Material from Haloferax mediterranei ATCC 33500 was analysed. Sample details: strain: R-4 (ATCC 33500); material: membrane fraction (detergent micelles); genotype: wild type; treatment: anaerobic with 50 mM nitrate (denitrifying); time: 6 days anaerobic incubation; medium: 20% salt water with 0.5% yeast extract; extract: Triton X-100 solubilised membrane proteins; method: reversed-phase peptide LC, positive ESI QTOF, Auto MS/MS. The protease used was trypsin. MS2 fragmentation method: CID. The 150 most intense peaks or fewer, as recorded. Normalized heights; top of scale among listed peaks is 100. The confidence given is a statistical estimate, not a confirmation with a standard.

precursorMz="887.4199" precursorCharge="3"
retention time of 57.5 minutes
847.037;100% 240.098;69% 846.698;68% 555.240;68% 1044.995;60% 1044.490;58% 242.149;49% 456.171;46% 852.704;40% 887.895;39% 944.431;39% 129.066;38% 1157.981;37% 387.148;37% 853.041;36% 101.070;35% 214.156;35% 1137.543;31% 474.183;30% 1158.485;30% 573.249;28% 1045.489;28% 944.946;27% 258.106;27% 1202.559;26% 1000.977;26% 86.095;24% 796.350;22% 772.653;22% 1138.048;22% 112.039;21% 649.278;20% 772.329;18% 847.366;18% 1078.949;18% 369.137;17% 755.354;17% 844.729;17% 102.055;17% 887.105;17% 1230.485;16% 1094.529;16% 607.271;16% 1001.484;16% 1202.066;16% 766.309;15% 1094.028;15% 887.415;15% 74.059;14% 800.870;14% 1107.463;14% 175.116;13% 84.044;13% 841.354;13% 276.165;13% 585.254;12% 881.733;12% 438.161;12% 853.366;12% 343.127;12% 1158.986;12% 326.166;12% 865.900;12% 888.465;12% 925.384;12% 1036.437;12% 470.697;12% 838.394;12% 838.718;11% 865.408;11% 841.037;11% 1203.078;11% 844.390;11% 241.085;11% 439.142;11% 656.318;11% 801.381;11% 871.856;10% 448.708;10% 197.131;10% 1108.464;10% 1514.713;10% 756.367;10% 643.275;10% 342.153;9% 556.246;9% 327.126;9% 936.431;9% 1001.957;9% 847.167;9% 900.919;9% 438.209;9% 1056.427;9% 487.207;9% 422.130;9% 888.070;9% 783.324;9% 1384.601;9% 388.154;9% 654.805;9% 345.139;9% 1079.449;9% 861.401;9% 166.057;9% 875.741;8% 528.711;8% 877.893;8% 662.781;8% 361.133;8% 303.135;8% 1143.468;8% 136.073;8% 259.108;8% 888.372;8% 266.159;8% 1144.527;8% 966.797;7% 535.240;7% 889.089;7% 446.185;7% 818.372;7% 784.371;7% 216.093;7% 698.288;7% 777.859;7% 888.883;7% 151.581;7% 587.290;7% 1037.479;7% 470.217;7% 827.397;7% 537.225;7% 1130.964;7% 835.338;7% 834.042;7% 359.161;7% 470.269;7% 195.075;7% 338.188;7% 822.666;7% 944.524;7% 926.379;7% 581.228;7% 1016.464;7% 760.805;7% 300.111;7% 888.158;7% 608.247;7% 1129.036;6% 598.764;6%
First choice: (ac)-SQESVSLSAESIQQQAQTESTDHK
Conf.: high
Backbone bonds with an ion: 12 of 23
Measured neutral mass: 2659.238 Da
Residues the ladder does not order: S1-Q2, S11-Q14, A16-H23
Identified fragments: b(2)-H2O (240.098), b(5)-H2O (555.240), y(19)²⁺ iso1 (1044.995), y(19)²⁺ (1044.490), b(4)-H2O (456.171), y(17)²⁺ (944.431), b(3) (387.148), immonium Q (101.070), y(21)²⁺ (1137.543), b(4) (474.183), b(5) (573.249), y(19)²⁺ iso2 (1045.489), b(2) (258.106), y(22)²⁺ iso1 (1202.559), y(18)²⁺ (1000.977), immonium L/I (86.095), y(21)²⁺ iso1 (1138.048), b(3)-H2O (369.137), b(7)-H2O (755.354), a(1) (102.055), y(20)²⁺ iso1 (1094.529), y(18)²⁺ iso1 (1001.484), y(22)²⁺ (1202.066), y(20)²⁺ (1094.028), precursor³⁺ (887.415), y(1)²⁺ (74.059), y(14)²⁺ (800.870), immonium E-H2O (84.044), precursor-NH3³⁺ (881.733), y(15)²⁺ (865.408), b(2)-NH3 (241.085), b(5)-H2O iso1 (556.246), int(QES-H2O) (327.126), y(16)²⁺ (900.919), b(3) iso1 (388.154), int(QES) (345.139), b(2) iso1 (259.108), y(2)-H2O (266.159), y(10) (1144.527), a(4) (446.185), a(3) (359.161), y(9) (1016.464), y(21)-NH3²⁺ (1129.036)